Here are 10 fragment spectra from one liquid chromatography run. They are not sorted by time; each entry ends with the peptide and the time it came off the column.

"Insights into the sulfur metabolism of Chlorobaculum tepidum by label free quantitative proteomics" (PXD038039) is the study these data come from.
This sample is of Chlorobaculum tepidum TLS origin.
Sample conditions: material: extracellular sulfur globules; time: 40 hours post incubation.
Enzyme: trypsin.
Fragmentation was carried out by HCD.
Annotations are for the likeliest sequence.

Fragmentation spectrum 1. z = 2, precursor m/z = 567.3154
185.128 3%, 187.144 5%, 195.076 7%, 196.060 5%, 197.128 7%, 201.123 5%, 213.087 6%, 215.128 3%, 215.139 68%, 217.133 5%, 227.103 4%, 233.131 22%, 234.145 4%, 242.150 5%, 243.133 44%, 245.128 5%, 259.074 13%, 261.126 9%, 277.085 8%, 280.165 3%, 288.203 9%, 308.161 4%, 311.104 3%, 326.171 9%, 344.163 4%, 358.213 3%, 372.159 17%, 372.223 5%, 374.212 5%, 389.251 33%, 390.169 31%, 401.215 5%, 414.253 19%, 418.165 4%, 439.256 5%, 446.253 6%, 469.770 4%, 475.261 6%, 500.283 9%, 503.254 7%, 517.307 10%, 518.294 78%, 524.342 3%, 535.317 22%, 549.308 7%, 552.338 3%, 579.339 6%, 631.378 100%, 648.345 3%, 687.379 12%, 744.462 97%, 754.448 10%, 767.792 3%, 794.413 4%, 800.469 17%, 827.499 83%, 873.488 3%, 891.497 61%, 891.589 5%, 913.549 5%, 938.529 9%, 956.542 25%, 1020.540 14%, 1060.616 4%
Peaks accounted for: 288.20: y2 +LR, 389.25: y3 +T, 518.29: y4 +E, 631.38: y5 +L, 744.46: y6 +L, 891.50: y7 +M(+15.99), 446.25: y7^2+, 1020.54: y8 +E, 243.13: b2 +LE, 390.17: b3 +M(+15.99), 503.25: b4 +L, 372.22: y3-NH3, 500.28: y4-H2O, 827.50: y7-CH4SO, 873.49: y7-H2O, 414.25: y7-CH4SO^2+, 956.54: y8-CH4SO, 326.17: b3-CH4SO, 372.16: b3-H2O, 439.26: b4-CH4SO, 552.34: b5-CH4SO, 215.14: a2, 475.26: a4, 535.32: p-CH4SO^2+, 233.13: int(M(+15.99)L-CO), 259.07: int(EM(+15.99)-H2O), 261.13: int(M(+15.99)L), 277.09: int(EM(+15.99)), 374.21: int(M(+15.99)LL)
Peptide call: LEM(+15.99)LLETLR, very high, 99%
Elution time: 41.7 minutes

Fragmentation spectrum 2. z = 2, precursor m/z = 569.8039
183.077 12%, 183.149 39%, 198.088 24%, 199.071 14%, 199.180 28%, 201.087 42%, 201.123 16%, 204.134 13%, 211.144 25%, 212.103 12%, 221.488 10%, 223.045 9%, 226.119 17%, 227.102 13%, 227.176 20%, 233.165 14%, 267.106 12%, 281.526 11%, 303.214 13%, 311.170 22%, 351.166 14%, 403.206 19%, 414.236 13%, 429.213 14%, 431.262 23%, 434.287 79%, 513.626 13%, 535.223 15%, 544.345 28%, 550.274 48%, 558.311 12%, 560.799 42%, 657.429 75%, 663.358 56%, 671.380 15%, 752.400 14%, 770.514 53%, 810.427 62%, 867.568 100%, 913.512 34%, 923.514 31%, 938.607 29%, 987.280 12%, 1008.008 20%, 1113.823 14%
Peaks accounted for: 403.21: y3 +NNR, 550.27: y4 +F, 663.36: y5 +I, 810.43: y6 +F, 923.51: y7 +L, 198.09: b2-H2O, 199.07: b2-NH3, 311.17: b3-H2O, 560.80: p-H2O^2+
Peptide call: QSLFIFNNR, very high, 99%
Likely also present: EAAPLLLNGLK, 2+, precursor 569.85. Ions: 201.09: b2, 431.26: y4, 544.35: y5, 657.43: y6, 770.51: y7, 867.57: y8, 938.61: y9
Elution time: 43.4 minutes

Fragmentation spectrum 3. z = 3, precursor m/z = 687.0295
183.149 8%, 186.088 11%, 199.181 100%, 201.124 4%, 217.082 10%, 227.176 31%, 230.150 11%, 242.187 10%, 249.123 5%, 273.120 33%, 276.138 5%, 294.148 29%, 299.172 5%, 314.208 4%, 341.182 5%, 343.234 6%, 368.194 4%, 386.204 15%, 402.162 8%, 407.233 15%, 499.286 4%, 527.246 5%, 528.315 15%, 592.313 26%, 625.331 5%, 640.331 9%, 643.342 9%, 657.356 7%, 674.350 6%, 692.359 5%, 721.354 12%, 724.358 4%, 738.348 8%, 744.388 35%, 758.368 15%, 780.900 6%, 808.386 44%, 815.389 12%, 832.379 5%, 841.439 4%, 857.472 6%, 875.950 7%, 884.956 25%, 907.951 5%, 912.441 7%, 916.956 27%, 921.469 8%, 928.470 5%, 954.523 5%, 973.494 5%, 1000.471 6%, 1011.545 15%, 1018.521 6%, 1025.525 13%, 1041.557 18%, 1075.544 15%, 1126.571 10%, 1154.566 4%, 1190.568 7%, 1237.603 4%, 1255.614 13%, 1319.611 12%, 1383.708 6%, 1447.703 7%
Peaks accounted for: 294.15: y2 +M(+15.99)K, 407.23: y3 +I, 592.31: y5 +GQ, 721.35: y6 +E, 808.39: y7 +S, 921.47: y8 +I, 1018.52: y9 +P, 1075.54: y10 +G, 1190.57: y11 +D, 1319.61: y12 +E, 1447.70: y13 +K, 724.36: y13^2+, 780.90: y14^2+ +L, 916.96: y17^2+ +SGQ, 973.49: y18^2+ +L, 227.18: b2 +LL, 314.21: b3 +S, 499.29: b5 +GQ, 1041.56: b10, 230.15: y2-CH4SO, 276.14: y2-H2O, 343.23: y3-CH4SO, 528.32: y5-CH4SO, 657.36: y6-CH4SO, 744.39: y7-CH4SO, 857.47: y8-CH4SO, 954.52: y9-CH4SO, 1011.55: y10-CH4SO, 1126.57: y11-CH4SO, 1255.61: y12-CH4SO, 1383.71: y13-CH4SO, 692.36: y13-CH4SO^2+, 884.96: y17-CH4SO^2+, 907.95: y17-H2O^2+, 199.18: a2, 186.09: int(GQ), 201.12: int(LS), 217.08: int(SE), 242.19: int(LK), 273.12: int(SGQ), 299.17: int(GQL), 386.20: int(LSGQ), 402.16: int(SEGQ)
Peptide call: LLSGQLKEDGPISEGQIM(+15.99)K, very high, 99%
Elution time: 35.5 minutes

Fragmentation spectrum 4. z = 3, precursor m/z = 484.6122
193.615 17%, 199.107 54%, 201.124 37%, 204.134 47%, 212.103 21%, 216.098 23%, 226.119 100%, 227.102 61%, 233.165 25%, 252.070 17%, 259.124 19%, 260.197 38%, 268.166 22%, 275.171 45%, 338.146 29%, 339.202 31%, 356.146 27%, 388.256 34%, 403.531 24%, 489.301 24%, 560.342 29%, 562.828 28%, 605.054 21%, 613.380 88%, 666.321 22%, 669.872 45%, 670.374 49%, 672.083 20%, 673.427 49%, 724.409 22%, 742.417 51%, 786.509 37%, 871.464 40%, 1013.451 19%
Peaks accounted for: 204.13: y2 +GK, 275.17: y3 +A, 388.26: y4 +L, 489.30: y5 +T, 560.34: y6 +A, 673.43: y7 +L, 786.51: y8 +L, 669.87: y13^2+, 201.12: b2 +LS, 666.32: b6, 338.15: int(AEH), 670.37: y13^2+ M+1
Peptide call: LSQAEHLLATLAGK, very high, 99%
Elution time: 44.8 minutes

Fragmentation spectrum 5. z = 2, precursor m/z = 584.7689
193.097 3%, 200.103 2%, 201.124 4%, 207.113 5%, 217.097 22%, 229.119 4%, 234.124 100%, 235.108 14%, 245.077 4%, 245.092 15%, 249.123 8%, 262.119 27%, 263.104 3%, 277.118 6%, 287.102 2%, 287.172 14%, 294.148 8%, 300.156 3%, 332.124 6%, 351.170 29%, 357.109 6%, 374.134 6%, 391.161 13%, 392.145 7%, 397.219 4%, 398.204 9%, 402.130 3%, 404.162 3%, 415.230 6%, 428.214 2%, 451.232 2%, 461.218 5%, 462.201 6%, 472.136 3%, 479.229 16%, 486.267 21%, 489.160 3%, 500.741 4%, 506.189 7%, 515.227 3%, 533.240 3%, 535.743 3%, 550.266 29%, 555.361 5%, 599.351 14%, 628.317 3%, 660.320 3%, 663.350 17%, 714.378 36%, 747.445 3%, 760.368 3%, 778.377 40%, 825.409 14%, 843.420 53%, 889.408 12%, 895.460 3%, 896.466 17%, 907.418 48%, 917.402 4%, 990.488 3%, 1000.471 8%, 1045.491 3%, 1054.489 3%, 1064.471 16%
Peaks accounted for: 294.15: y2 +M(+15.99)K, 351.17: y3 +G, 479.23: y4 +Q, 550.27: y5 +A, 663.35: y6 +L, 778.38: y7 +D, 907.42: y8 +E, 1054.49: y9 +F, 262.12: b2 +NF, 391.16: b3 +E, 506.19: b4 +D, 277.12: y2-NH3, 287.17: y3-CH4SO, 415.23: y4-CH4SO, 461.22: y4-H2O, 462.20: y4-NH3, 486.27: y5-CH4SO, 533.24: y5-NH3, 599.35: y6-CH4SO, 714.38: y7-CH4SO, 760.37: y7-H2O, 843.42: y8-CH4SO, 889.41: y8-H2O, 990.49: y9-CH4SO, 245.09: b2-NH3, 374.13: b3-NH3, 489.16: b4-NH3, 234.12: a2, 200.10: int(AQ), 201.12: int(DL-CO), 229.12: int(DL), 245.08: int(ED), 300.16: int(DLA), 392.15: int(FED), 404.16: int(AQGM(+15.99)), 428.21: int(DLAQ)
Peptide call: NFEDLAQGM(+15.99)K, very high, 99%
Elution time: 32.1 minutes

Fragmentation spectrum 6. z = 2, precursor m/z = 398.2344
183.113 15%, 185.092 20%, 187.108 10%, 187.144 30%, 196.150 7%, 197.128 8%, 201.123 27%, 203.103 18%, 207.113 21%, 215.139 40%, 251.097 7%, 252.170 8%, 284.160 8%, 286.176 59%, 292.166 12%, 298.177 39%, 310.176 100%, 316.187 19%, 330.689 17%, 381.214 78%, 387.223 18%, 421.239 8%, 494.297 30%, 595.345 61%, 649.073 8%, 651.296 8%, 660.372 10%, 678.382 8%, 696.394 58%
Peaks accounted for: 310.18: y2 +YK, 381.21: y3 +A, 494.30: y4 +L, 595.35: y5 +T, 298.18: y5^2+, 696.39: y6 +T, 201.12: b2 +VT, 292.17: y2-H2O, 678.38: y6-H2O, 183.11: b2-H2O, 284.16: b3-H2O, 185.09: int(TT-H2O), 187.14: int(TL-CO), 197.13: int(TL-H2O), 203.10: int(TT), 215.14: int(TL), 286.18: int(TLA), 316.19: int(TTL), 387.22: int(TTLA)
Peptide call: VTTLAYK, very high, 99%
Elution time: 28.6 minutes

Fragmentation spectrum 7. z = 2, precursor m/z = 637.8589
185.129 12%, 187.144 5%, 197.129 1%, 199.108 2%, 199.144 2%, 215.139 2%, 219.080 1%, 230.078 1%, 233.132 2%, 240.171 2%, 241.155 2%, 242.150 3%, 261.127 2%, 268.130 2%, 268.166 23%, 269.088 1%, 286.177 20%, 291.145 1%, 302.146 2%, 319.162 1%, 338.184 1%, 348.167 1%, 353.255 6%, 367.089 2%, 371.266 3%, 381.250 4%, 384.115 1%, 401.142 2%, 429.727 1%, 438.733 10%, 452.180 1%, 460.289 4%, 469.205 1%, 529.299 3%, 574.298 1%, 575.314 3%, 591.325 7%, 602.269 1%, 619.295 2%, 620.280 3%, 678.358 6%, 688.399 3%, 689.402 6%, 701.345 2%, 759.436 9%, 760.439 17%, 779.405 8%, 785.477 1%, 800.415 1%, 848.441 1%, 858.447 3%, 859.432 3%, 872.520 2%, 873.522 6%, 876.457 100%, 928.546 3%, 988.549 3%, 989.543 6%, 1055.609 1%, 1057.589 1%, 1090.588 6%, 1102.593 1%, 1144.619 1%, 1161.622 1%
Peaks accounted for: 338.18: y2 +YR, 591.33: y5 +PGV, 678.36: y6 +S, 779.41: y7 +T, 876.46: y8 +P, 438.73: y8^2+, 989.54: y9 +L, 1090.59: y10 +T, 1161.62: y11 +A, 185.13: b2 +LA, 286.18: b3 +T, 574.30: y5-NH3, 858.45: y8-H2O, 859.43: y8-NH3, 429.73: y8-H2O^2+, 268.17: b3-H2O, 381.25: b4-H2O, 187.14: int(TL-CO), 197.13: int(TL-H2O), 199.11: int(PT), 215.14: int(TL)
Peptide call: LATLPTSPGVYR, very high, 99%
Likely also present: GNNDIALDATLR, 2+, precursor 636.83. Ions: 401.14: b4, 460.29: y4, 575.31: y5, 688.40: y6, 759.44: y7, 872.52: y8
Elution time: 36.8 minutes

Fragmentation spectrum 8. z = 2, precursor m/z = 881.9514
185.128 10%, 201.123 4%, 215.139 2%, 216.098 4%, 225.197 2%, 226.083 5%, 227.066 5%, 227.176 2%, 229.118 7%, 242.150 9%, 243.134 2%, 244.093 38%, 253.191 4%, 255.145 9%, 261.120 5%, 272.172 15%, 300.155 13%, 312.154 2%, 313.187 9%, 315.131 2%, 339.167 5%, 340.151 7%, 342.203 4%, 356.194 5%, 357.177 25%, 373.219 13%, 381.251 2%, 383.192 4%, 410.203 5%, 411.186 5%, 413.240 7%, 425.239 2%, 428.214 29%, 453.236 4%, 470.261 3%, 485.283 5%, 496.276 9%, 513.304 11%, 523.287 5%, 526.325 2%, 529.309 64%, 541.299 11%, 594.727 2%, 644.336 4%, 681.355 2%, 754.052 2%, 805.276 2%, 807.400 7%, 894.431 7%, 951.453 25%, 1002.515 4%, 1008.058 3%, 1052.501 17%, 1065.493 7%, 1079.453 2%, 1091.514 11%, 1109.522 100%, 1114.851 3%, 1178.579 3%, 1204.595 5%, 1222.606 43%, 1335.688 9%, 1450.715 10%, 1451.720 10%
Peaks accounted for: 272.17: y2 +PR, 373.22: y3 +T, 529.31: y5 +GV, 644.34: y6 +D, 807.40: y7 +Y, 894.43: y8 +S, 951.45: y9 +G, 1052.50: y10 +T, 1109.52: y11 +G, 1222.61: y12 +I, 1335.69: y13 +L, 1450.72: y14 +D, 185.13: b2 +AL, 313.19: b3 +Q, 428.21: b4 +D, 541.30: b5 +L, 255.15: y2-NH3, 356.19: y3-NH3, 1091.51: y11-H2O, 1204.60: y12-H2O, 410.20: b4-H2O, 411.19: b4-NH3, 523.29: b5-H2O, 513.30: a5, 201.12: int(VT), 216.10: int(GTG), 227.18: int(LI), 229.12: int(DL), 242.15: int(LQ), 244.09: int(QD), 342.20: int(DLI), 357.18: int(LQD), 470.26: int(LQDL), 1451.72: y14 M+1
Peptide call: ALQDLIGTGSYDGVTPR, very high, 99%
Elution time: 41.8 minutes

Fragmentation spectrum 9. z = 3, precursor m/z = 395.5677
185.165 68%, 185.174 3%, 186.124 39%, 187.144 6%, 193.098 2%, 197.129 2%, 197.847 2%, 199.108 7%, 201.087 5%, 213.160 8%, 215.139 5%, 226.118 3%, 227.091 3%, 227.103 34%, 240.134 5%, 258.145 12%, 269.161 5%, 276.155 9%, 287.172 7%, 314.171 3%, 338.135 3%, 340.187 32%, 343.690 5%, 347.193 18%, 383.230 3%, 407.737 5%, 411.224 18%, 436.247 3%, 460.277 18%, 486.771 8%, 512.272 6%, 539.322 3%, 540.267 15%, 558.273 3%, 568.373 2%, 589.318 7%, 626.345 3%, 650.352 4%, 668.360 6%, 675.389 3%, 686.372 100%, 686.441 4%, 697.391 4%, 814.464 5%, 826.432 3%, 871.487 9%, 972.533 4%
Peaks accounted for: 276.16: y2 +EK, 347.19: y3 +A, 460.28: y4 +L, 589.32: y5 +E, 686.37: y6 +P, 343.69: y6^2+, 814.46: y7 +K, 407.74: y7^2+, 871.49: y8 +G, 436.25: y8^2+, 972.53: y9 +T, 486.77: y9^2+, 213.16: b2 +VI, 258.15: y2-H2O, 668.36: y6-H2O, 185.17: a2, 186.12: int(GK), 187.14: int(IT-CO), 197.13: int(IT-H2O), 199.11: int(PE-CO), 201.09: int(AE), 215.14: int(IT), 227.10: int(PE), 269.16: int(TGK-H2O), 287.17: int(TGK), 314.17: int(ELA), 340.19: int(PEL), 411.22: int(PELA), 540.27: int(PELAE)
Peptide call: VITGKPELAEK, very high, 99%
Elution time: 28.0 minutes

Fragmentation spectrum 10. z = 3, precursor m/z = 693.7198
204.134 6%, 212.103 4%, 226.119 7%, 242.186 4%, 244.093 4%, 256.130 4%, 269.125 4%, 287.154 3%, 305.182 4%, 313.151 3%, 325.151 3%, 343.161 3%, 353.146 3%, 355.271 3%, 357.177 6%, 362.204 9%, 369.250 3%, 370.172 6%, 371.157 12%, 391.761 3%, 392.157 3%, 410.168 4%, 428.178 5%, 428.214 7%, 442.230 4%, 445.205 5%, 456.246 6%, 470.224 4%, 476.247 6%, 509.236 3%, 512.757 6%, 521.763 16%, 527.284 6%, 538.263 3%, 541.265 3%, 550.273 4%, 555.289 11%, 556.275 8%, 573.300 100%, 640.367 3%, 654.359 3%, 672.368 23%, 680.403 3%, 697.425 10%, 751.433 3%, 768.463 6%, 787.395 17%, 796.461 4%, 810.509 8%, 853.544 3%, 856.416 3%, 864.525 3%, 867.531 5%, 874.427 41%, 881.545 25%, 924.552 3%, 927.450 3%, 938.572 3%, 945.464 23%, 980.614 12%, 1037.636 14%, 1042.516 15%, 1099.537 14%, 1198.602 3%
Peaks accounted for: 204.13: y2 +GK, 305.18: y3 +T, 362.20: y4 +G, 476.25: y5 +N, 573.30: y6 +P, 287.15: y6^2+, 672.37: y7 +V, 787.40: y8 +D, 874.43: y9 +S, 945.46: y10 +A, 1042.52: y11 +P, 521.76: y11^2+, 1099.54: y12 +G, 550.27: y12^2+, 1198.60: y13 +V, 242.19: b2 +IK, 355.27: b3 +I, 697.43: b6 +VNE, 810.51: b7 +L, 881.55: b8 +A, 980.61: b9 +V, 1037.64: b10 +G, 555.29: y6-H2O, 556.28: y6-NH3, 654.36: y7-H2O, 856.42: y9-H2O, 927.45: y10-H2O, 512.76: y11-H2O^2+, 541.27: y12-H2O^2+, 680.40: b6-NH3, 864.53: b8-NH3, 212.10: int(PN), 226.12: int(GPA), 244.09: int(NE), 256.13: int(PAS), 269.13: int(PNG), 313.15: int(GPAS), 325.15: int(VNE-H2O), 343.16: int(VNE), 357.18: int(NEL), 370.17: int(PNGT), 371.16: int(PASD), 428.21: int(NELA), 456.25: int(IVNE), 470.22: int(PASDV)
Peptide call: IKIVNELAVGPASDVPNGTGK, very high, 99%
Elution time: 40.3 minutes